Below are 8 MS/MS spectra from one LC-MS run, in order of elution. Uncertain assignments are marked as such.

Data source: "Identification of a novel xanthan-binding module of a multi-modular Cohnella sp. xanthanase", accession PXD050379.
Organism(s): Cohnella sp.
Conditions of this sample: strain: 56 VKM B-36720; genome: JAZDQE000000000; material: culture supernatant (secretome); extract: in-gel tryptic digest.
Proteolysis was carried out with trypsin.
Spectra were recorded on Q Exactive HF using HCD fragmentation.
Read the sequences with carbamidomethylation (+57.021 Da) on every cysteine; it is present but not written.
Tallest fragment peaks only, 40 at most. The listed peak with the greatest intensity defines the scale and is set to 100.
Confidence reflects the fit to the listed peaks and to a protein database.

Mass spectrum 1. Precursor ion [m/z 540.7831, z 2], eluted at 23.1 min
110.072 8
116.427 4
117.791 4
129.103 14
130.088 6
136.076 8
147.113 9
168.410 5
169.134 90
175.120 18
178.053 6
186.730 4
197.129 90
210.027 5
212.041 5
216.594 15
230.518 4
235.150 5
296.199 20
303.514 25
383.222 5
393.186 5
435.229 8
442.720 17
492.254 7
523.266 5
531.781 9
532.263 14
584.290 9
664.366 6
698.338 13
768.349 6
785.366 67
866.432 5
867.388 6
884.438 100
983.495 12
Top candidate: PVVSNNSAHR
Match probability: 99%
Error: +4.1 ppm
Explained intensity: 77%
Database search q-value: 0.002
Source protein: Aspartate-semialdehyde dehydrogenase (DFP98_1311, A0A3D9ICY8)
Fragment assignments:
110.072 8 H immonium
116.427 4 unassigned
117.791 4 unassigned
129.103 14 unassigned
130.088 6 unassigned
136.076 8 unassigned
147.113 9 unassigned
168.410 5 unassigned
169.134 90 a2+
175.120 18 y1+
178.053 6 unassigned
186.730 4 unassigned
197.129 90 b2+
210.027 5 unassigned
212.041 5 unassigned
216.594 15 unassigned
230.518 4 unassigned
235.150 5 unassigned
296.199 20 b3+
303.514 25 unassigned
383.222 5 b4+
393.186 5 y7++
435.229 8 unassigned
442.720 17 y8++
492.254 7 y9++
523.266 5 unassigned
531.781 9 precursor-H2O++
532.263 14 precursor-NH3++
584.290 9 y5+
664.366 6 unassigned
698.338 13 b7+
768.349 6 y7-NH3+
785.366 67 y7+
866.432 5 y8-H2O+
867.388 6 unassigned
884.438 100 y8+
983.495 12 y9+

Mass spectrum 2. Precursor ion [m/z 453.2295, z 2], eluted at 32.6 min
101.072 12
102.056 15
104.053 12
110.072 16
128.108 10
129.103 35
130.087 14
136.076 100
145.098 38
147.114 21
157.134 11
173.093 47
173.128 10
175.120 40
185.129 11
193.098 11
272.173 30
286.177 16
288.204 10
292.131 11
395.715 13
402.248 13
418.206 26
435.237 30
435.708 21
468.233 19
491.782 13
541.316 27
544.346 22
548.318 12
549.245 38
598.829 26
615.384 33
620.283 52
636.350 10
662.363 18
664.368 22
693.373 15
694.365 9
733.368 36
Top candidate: N(deam)PGYANLR
Match probability: 30%
Fragment assignments:
101.072 12 unassigned
102.056 15 unassigned
104.053 12 unassigned
110.072 16 unassigned
128.108 10 unassigned
129.103 35 unassigned
130.087 14 unassigned
136.076 100 Y immonium
145.098 38 unassigned
147.114 21 unassigned
157.134 11 unassigned
173.093 47 unassigned
173.128 10 unassigned
175.120 40 y1+
185.129 11 unassigned
193.098 11 unassigned
272.173 30 unassigned
286.177 16 unassigned
288.204 10 y2+
292.131 11 GYA internal
395.715 13 y7++
402.248 13 y3+
418.206 26 unassigned
435.237 30 unassigned
435.708 21 unassigned
468.233 19 unassigned
491.782 13 unassigned
541.316 27 unassigned
544.346 22 unassigned
548.318 12 unassigned
549.245 38 unassigned
598.829 26 unassigned
615.384 33 unassigned
620.283 52 unassigned
636.350 10 y5+
662.363 18 unassigned
664.368 22 unassigned
693.373 15 y6+
694.365 9 unassigned
733.368 36 unassigned

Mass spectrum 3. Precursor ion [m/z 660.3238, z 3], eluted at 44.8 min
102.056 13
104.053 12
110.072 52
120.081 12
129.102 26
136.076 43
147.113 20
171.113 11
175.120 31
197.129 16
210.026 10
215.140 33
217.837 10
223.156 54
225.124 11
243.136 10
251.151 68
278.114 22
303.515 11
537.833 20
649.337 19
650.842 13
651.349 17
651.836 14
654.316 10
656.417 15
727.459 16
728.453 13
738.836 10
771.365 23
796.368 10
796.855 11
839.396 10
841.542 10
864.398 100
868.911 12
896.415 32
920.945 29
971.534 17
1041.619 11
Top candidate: HLWGEVCRPGYGLYDR at M+1
Match probability: 75%
Fragment assignments:
102.056 13 E immonium
104.053 12 unassigned
110.072 52 H immonium
120.081 12 unassigned
129.102 26 unassigned
136.076 43 Y immonium
147.113 20 unassigned
171.113 11 GL internal
175.120 31 y1+
197.129 16 unassigned
210.026 10 unassigned
215.140 33 unassigned
217.837 10 unassigned
223.156 54 a2+
225.124 11 unassigned
243.136 10 unassigned
251.151 68 b2+
278.114 22 GYG internal
303.515 11 unassigned
537.833 20 unassigned
649.337 19 unassigned
650.842 13 unassigned
651.349 17 unassigned
651.836 14 unassigned
654.316 10 precursor-NH3+++
656.417 15 unassigned
727.459 16 unassigned
728.453 13 unassigned
738.836 10 unassigned
771.365 23 y13++
796.368 10 unassigned
796.855 11 unassigned
839.396 10 unassigned
841.542 10 unassigned
864.398 100 y14++
868.911 12 unassigned
896.415 32 unassigned
920.945 29 y15++
971.534 17 unassigned
1041.619 11 unassigned

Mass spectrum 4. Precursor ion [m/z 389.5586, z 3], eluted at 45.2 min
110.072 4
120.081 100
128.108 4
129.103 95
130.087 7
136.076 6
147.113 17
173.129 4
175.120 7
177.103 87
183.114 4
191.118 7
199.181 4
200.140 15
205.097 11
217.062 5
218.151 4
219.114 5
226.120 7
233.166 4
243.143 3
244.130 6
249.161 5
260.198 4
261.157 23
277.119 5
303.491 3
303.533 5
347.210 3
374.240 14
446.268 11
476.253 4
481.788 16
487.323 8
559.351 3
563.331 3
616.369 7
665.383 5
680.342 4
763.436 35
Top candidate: GFAKFQ(deam)IINK
Match probability: 99%
Error: +3.8 ppm
Explained intensity: 85%
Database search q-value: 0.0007
Source protein: Phage tail tube protein (KB449_26450, A0ABT6TNU8)
Fragment assignments:
110.072 4 unassigned
120.081 100 F immonium
128.108 4 unassigned
129.103 95 y1-H2O+
130.087 7 y1-NH3+
136.076 6 unassigned
147.113 17 y1+
173.129 4 unassigned
175.120 7 unassigned
177.103 87 a2+
183.114 4 unassigned
191.118 7 FA-CO internal
199.181 4 unassigned
200.140 15 AK internal
205.097 11 b2+
217.062 5 unassigned
218.151 4 unassigned
219.114 5 FA internal
226.120 7 unassigned
233.166 4 unassigned
243.143 3 unassigned
244.130 6 y2-NH3+
249.161 5 unassigned
260.198 4 unassigned
261.157 23 y2+
277.119 5 FQ(deam) internal
303.491 3 unassigned
303.533 5 unassigned
347.210 3 FAK internal
374.240 14 y3+
446.268 11 y7++
476.253 4 AKFQ(deam) internal
481.788 16 y8++
487.323 8 y4+
559.351 3 unassigned
563.331 3 unassigned
616.369 7 y5+
665.383 5 unassigned
680.342 4 b6+
763.436 35 y6+

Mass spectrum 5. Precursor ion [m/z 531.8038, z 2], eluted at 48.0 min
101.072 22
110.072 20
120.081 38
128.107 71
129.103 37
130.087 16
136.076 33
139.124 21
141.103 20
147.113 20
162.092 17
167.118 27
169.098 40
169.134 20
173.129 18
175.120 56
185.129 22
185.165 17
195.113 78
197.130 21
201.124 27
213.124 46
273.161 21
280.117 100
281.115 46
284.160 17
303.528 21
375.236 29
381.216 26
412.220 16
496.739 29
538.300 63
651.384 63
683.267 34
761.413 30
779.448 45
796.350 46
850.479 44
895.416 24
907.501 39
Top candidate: (ac)-LGAQLYTVR
Match probability: 85%
Error: +5.7 ppm
Explained intensity: 52%
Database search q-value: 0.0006
Source protein: Sugar phosphate isomerase/epimerase (KB449_09750, A0ABT6TEY1)
Fragment assignments:
101.072 22 Q immonium
110.072 20 unassigned
120.081 38 unassigned
128.107 71 a1+
129.103 37 unassigned
130.087 16 unassigned
136.076 33 Y immonium
139.124 21 unassigned
141.103 20 unassigned
147.113 20 unassigned
162.092 17 unassigned
167.118 27 unassigned
169.098 40 unassigned
169.134 20 unassigned
173.129 18 TV-CO internal
175.120 56 y1+
185.129 22 a2+
185.165 17 unassigned
195.113 78 b2-H2O+
197.130 21 unassigned
201.124 27 TV internal
213.124 46 b2+
273.161 21 unassigned
280.117 100 unassigned
281.115 46 unassigned
284.160 17 b3+
303.528 21 unassigned
375.236 29 y3+
381.216 26 y6-H2O++
412.220 16 b4+
496.739 29 unassigned
538.300 63 y4+
651.384 63 y5+
683.267 34 unassigned
761.413 30 unassigned
779.448 45 y6+
796.350 46 unassigned
850.479 44 y7+
895.416 24 unassigned
907.501 39 y8+

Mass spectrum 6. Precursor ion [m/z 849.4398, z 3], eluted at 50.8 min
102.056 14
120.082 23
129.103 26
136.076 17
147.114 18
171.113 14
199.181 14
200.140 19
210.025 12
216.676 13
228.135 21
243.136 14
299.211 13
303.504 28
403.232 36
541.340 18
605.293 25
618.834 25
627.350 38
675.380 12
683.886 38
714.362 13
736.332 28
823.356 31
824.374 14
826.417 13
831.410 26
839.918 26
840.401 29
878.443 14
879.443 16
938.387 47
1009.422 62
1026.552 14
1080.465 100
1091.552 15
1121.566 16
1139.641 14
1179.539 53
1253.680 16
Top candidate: LGKEILNNSGLNIVAADSMSDGAQK at M+1
Match probability: 99%
Explained intensity: 72%
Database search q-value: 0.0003
Source protein: Succinate--CoA ligase [ADP-forming] subunit beta (sucC, A0ABT6THP0)
Fragment assignments:
102.056 14 E immonium
120.082 23 unassigned
129.103 26 y1-H2O+
136.076 17 unassigned
147.114 18 y1+
171.113 14 b2+
199.181 14 unassigned
200.140 19 LN-CO internal
210.025 12 unassigned
216.676 13 unassigned
228.135 21 LN internal
243.136 14 EI internal
299.211 13 b3+
303.504 28 unassigned
403.232 36 y4+
541.340 18 b5+
605.293 25 y6+
618.834 25 b12-NH3++
627.350 38 b12++
675.380 12 b13-NH3++
683.886 38 b13++
714.362 13 unassigned
736.332 28 y7+
823.356 31 y8+
824.374 14 unassigned
826.417 13 unassigned
831.410 26 unassigned
839.918 26 unassigned
840.401 29 unassigned
878.443 14 unassigned
879.443 16 unassigned
938.387 47 y9+
1009.422 62 y10+
1026.552 14 b10+
1080.465 100 y11+
1091.552 15 b22-H2O++
1121.566 16 unassigned
1139.641 14 b11+
1179.539 53 y12+
1253.680 16 b12+

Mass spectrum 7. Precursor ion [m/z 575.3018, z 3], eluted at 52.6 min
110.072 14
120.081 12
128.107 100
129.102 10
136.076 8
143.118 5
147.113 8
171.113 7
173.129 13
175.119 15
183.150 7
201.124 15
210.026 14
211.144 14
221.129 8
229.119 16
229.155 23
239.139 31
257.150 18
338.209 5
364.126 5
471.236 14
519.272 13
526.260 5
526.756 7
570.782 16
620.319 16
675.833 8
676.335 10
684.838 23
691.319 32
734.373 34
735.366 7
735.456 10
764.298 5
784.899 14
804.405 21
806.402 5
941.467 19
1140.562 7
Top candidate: (ac)-LTVEVAQHLGDNMVR
Match probability: 80%
Fragment assignments:
110.072 14 H immonium
120.081 12 unassigned
128.107 100 a1+
129.102 10 unassigned
136.076 8 unassigned
143.118 5 VA-CO internal
147.113 8 unassigned
171.113 7 VA internal
173.129 13 TV-CO internal
175.119 15 y1+
183.150 7 unassigned
201.124 15 TV internal
210.026 14 unassigned
211.144 14 unassigned
221.129 8 unassigned
229.119 16 VE internal
229.155 23 a2+
239.139 31 b2-H2O+
257.150 18 b2+
338.209 5 b3-H2O+
364.126 5 unassigned
471.236 14 y8++
519.272 13 y4+
526.260 5 y9-H2O++
526.756 7 y9-NH3++
570.782 16 y10++
620.319 16 y11++
675.833 8 y12-H2O++
676.335 10 y12-H2O++ iso1
684.838 23 y12++
691.319 32 y6+
734.373 34 y13++
735.366 7 unassigned
735.456 10 unassigned
764.298 5 unassigned
784.899 14 y14++
804.405 21 y7+
806.402 5 unassigned
941.467 19 y8+
1140.562 7 y10+

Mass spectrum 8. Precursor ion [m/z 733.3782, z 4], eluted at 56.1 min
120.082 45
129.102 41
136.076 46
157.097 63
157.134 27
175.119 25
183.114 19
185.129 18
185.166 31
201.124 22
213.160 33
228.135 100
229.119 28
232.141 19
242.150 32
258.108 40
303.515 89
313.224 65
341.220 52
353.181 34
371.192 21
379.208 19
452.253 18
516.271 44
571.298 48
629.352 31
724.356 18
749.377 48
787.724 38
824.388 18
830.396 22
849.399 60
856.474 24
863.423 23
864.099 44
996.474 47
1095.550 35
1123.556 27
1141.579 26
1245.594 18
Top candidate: VGAIVENPEM(ox)YKYLTGYQNLIHFGR at M+2
Match probability: 70%
Other candidates: VGAIVEN(deam)PEM(ox)YKYLTGYQNLIHFGR at M+1 (prob. 15%)
Source protein: ABC transporter ATP-binding protein (KB449_04345, A0ABT6TBI4)
Fragment assignments, taking the likeliest candidate:
120.082 45 F immonium
129.102 41 a2+
136.076 46 Y immonium
157.097 63 b2+
157.134 27 AI-CO internal
175.119 25 y1+
183.114 19 unassigned
185.129 18 AI internal
185.166 31 IV-CO internal
201.124 22 VE-CO internal
213.160 33 IV internal
228.135 100 b3+
229.119 28 VE internal
232.141 19 y2+
242.150 32 GAI internal
258.108 40 unassigned
303.515 89 unassigned
313.224 65 a4+
341.220 52 b4+
353.181 34 unassigned
371.192 21 unassigned
379.208 19 y3+
452.253 18 unassigned
516.271 44 y4+
571.298 48 unassigned
629.352 31 y5+
724.356 18 unassigned
749.377 48 y18+++
787.724 38 unassigned
824.388 18 unassigned
830.396 22 y20+++
849.399 60 unassigned
856.474 24 y7+
863.423 23 y21+++
864.099 44 unassigned
996.474 47 unassigned
1095.550 35 unassigned
1123.556 27 y18++
1141.579 26 b20-H2O++
1245.594 18 unassigned